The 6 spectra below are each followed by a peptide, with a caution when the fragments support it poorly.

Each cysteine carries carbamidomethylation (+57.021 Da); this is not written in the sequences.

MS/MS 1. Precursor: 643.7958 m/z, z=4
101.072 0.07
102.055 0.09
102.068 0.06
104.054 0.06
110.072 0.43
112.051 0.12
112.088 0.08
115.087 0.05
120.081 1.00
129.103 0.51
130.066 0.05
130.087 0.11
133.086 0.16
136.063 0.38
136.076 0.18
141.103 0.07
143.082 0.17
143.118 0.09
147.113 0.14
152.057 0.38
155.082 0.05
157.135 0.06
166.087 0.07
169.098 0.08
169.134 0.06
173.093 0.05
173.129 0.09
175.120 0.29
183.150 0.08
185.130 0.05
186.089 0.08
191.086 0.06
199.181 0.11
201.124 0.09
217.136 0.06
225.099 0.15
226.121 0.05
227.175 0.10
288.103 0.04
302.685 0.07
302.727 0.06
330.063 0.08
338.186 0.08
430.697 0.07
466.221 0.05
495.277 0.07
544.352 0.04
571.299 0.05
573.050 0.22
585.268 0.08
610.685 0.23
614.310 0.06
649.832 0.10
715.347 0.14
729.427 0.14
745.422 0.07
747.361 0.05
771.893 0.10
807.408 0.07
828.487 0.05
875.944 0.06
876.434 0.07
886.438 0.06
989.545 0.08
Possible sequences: {"S(+79.97)MSGLHQHALMAANRPMSPMPAR as its M+1 isotope": "55%", "SMS(+79.97)GLHQHALMAANRPMSPMPAR as its M+1 isotope": "30%"}
The site of the modification is ambiguous.
Fragment ions (best match): Q immonium (101.072); M immonium (104.054); H immonium (110.072); R-NH3 immonium (112.088); y1+ (175.120); b3-H3PO4+ (288.103); b8-H3PO4++ (430.697); b9-H3PO4++ (466.221); y5+ (571.299); y11++ (614.310); y12++ (649.832); y13++ (715.347); y14++ (771.893); y15++ (807.408); y16++ (875.944); y8+ (886.438)

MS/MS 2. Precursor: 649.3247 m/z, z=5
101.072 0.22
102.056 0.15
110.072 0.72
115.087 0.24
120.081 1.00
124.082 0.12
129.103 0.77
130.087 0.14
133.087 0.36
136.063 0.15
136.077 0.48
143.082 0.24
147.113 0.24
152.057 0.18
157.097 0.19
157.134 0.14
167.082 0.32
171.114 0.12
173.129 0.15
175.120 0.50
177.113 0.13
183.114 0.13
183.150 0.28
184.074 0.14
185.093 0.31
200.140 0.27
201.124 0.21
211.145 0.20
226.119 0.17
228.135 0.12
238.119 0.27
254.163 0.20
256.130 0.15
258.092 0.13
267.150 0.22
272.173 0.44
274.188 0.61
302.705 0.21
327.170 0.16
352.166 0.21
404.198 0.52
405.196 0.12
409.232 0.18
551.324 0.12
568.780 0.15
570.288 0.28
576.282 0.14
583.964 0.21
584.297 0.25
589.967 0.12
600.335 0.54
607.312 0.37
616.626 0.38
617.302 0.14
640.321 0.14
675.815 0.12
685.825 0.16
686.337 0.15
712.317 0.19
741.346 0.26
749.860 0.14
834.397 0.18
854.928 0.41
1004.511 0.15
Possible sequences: {"AATTVLLS(+79.97)PGAAGSPSAPLQGQMHTAQAHHPR as its M+2 isotope": "30%", "AATTVLLSPGAAGS(+79.97)PSAPLQGQMHTAQAHHPR as its M+2 isotope": "15%", "AAT(+79.97)TVLLSPGAAGSPSAPLQGQMHTAQAHHPR as its M+2 isotope": "5%"}
The site of the modification is ambiguous.
Fragment ions (best match): Q immonium (101.072); H immonium (110.072); a2+ (115.087); b2+ (143.082); y1+ (175.120); b3-H2O+ (226.119); internal PSA-H2O (238.119); y2-H2O+ (254.163); internal PSA (256.130); y2+ (272.173); b4-H2O+ (327.170); y3+ (409.232); y15+++ (570.288); y12++ (685.825); y13-NH3++ (741.346); y13++ (749.860); y15++ (854.928)

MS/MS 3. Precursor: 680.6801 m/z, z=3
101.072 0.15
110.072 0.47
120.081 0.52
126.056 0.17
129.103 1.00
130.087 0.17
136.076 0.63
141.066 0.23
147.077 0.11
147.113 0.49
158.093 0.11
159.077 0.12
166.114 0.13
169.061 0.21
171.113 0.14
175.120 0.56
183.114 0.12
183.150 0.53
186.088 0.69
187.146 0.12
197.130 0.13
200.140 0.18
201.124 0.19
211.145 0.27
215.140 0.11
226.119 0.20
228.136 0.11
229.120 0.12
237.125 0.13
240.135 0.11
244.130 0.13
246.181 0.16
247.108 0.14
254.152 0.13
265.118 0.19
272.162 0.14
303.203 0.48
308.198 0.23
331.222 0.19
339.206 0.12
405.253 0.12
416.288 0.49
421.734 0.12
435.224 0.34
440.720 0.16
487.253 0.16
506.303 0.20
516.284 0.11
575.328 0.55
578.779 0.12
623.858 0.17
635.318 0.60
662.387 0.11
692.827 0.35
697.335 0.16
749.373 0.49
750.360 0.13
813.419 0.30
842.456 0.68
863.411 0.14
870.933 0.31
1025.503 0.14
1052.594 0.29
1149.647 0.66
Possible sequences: {"ANLDKLDIFEGAEYERR as its M+1 isotope": "99%"}
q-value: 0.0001
Fragment ions: F immonium (120.081); Y immonium (136.076); a2+ (158.093); y2++ (166.114); b2-NH3+ (169.061); y1+ (175.120); b2+ (186.088); y2+ (331.222); y7++ (440.720); y9++ (578.779); y10++ (635.318); y11++ (692.827); y12++ (749.373); y13++ (813.419); y7-NH3+ (863.411); y14++ (870.933)

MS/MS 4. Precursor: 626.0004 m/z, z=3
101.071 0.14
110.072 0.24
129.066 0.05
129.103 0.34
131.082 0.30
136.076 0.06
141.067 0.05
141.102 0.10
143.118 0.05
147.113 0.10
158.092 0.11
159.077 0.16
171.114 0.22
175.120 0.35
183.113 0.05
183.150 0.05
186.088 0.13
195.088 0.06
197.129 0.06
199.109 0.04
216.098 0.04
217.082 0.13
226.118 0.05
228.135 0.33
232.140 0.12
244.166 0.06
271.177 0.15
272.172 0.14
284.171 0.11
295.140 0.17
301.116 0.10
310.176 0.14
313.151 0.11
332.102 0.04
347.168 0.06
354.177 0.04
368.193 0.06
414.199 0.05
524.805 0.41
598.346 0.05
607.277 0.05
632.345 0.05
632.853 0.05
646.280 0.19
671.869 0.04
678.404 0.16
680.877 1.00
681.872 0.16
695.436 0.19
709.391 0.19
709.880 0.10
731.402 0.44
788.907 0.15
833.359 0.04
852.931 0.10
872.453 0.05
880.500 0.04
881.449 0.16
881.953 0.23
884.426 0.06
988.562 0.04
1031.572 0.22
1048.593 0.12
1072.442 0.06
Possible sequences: {"LGGADTPSQPAGQPGLRPR as its M+1 isotope": "99%"}
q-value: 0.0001
Fragment ions: Q immonium (101.071); internal GA (129.066); a2+ (143.118); y1-NH3+ (158.092); b2+ (171.114); y1+ (175.120); internal GQ (186.088); internal TP (199.109); internal SQ (216.098); internal DT (217.082); internal QP (226.118); b3+ (228.135); y4++ (271.177); y2+ (272.172); internal PSQ-H2O (295.140); internal GGAD (301.116); internal PSQ (313.151); internal QPAG (354.177); b5+ (414.199); y10++ (524.805); y12++ (632.345); y13-H2O++ (671.869); y6-NH3+ (678.404); y13++ (680.877); y6+ (695.436); y14++ (731.402); y15++ (788.907); y17++ (852.931); y18-H2O++ (872.453); y8+ (880.500); y18++ (881.449); y18++ iso1 (881.953); y10-NH3+ (1031.572); y10+ (1048.593)

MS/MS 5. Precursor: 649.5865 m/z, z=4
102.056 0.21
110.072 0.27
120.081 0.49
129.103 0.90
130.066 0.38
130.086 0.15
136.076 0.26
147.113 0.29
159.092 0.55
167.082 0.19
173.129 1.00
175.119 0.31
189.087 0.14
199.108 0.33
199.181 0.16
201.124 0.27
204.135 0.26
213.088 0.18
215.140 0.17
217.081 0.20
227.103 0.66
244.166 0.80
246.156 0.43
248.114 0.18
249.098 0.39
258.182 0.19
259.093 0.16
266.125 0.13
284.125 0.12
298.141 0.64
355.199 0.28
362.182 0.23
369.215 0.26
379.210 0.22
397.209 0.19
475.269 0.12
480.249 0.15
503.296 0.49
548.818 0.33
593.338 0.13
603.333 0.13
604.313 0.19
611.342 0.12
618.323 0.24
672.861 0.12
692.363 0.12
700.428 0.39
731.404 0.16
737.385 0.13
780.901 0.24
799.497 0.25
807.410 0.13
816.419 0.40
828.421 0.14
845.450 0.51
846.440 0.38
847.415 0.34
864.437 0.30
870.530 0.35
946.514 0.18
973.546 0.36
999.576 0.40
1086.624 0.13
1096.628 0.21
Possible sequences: {"QHILEWGVASEEELKNLDKEAR as its M+1 isotope": "99%"}
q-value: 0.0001
Fragment ions: E immonium (102.056); H immonium (110.072); W immonium (159.092); y1+ (175.119); y2+ (246.156); b2-H2O+ (248.114); b2-NH3+ (249.098); b2+ (266.125); b3-NH3+ (362.182); b3+ (379.210); b4-NH3+ (475.269); y4+ (503.296); b5-H2O+ (603.333); b5-NH3+ (604.313); y5+ (618.323); y11++ (672.861); y6+ (731.404); y12++ (737.385); y13++ (780.901); b6+ (807.410); y14++ (816.419); y7-NH3+ (828.421); y7+ (845.450); b7-NH3+ (847.415); b7+ (864.437); y8+ (973.546); y9+ (1086.624)

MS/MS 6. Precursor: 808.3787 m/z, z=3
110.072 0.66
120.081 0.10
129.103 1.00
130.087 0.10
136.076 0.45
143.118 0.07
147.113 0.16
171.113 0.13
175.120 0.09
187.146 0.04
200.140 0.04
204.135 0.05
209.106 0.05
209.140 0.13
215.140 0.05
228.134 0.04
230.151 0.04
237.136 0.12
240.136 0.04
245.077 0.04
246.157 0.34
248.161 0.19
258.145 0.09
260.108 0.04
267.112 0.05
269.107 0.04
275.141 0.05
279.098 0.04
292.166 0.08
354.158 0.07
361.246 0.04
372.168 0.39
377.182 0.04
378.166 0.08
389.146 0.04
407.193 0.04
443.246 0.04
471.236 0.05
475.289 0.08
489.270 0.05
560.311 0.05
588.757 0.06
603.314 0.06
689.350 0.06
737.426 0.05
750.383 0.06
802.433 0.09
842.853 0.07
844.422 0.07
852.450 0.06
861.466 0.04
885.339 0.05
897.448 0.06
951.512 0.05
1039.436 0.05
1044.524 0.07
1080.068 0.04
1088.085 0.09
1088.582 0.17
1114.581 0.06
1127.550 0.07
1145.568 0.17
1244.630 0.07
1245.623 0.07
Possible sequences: {"YKDECTIEHMYVDYVNITK as its M+2 isotope": "99%"}
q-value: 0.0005
Fragment ions: H immonium (110.072); y1-H2O+ (129.103); y1-NH3+ (130.087); Y immonium (136.076); y1+ (147.113); y2-H2O+ (230.151); y2+ (248.161); b4-NH3++ (260.108); b2-NH3+ (275.141); b2+ (292.166); y3+ (361.246); internal YVN (377.182); internal YVD (378.166); b3+ (407.193); y4+ (475.289); b9++ (588.757); y6+ (737.426); b13++ (842.853); y7+ (852.450); y8+ (951.512); b8+ (1039.436); y9+ (1114.581); y10+ (1245.623)

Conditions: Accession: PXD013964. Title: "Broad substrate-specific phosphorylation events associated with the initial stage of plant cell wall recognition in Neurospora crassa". This one is from Neurospora crassa. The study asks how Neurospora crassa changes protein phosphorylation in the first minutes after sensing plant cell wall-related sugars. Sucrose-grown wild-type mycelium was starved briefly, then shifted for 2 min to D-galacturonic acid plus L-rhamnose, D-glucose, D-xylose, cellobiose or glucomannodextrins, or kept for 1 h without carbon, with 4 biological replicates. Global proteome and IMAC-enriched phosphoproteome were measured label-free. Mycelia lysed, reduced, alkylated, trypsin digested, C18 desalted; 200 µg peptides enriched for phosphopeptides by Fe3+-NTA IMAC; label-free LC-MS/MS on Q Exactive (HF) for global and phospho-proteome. Digestion of the proteins employed trypsin.